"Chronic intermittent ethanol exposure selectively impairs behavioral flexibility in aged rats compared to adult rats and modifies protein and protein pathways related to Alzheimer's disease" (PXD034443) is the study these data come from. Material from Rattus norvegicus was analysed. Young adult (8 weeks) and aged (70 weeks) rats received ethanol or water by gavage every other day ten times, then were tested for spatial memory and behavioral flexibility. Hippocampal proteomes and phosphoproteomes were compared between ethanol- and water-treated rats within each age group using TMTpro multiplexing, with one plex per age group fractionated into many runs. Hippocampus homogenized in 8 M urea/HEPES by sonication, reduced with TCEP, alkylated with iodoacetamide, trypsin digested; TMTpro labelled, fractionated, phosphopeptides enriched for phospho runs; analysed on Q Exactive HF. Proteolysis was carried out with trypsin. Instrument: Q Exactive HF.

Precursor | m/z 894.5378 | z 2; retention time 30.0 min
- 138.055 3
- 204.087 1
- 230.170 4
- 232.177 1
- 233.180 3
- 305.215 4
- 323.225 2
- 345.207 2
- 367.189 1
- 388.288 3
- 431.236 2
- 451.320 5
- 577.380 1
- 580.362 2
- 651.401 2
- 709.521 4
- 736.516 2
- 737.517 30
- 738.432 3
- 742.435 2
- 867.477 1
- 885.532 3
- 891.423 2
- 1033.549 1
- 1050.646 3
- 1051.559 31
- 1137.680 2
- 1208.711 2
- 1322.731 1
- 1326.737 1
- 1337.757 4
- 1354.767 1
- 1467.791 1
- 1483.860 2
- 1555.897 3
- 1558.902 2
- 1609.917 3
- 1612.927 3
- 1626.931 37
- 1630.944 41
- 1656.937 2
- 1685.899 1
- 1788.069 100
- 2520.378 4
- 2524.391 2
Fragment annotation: 1788.07 precursor; 1051.56 y7; 737.52 b1; 451.32 y1; 305.22 intact tag; 709.52 a1; 1337.76 b7; 738.43 y4; 885.53 precursor-H2O(2+); 1050.65 b4; 580.36 y2; 1208.71 b6; 651.40 y3; 1137.68 b5; 1033.55 y7-H2O; 867.48 y5
Putative IDs:
#1 [TMTpro]-K[TMTpro]PSESAEK[TMTpro] (99%)
Mods: a TMTpro tag on the N-terminus, a TMTpro tag on K1 and a TMTpro tag on K8; Calculated mass: 1787.0610 Da; Protein match: A-kinase anchor protein 5 (Akap5, P24587); Protein positions: 88-95; Order not shown by the fragments: P2-S3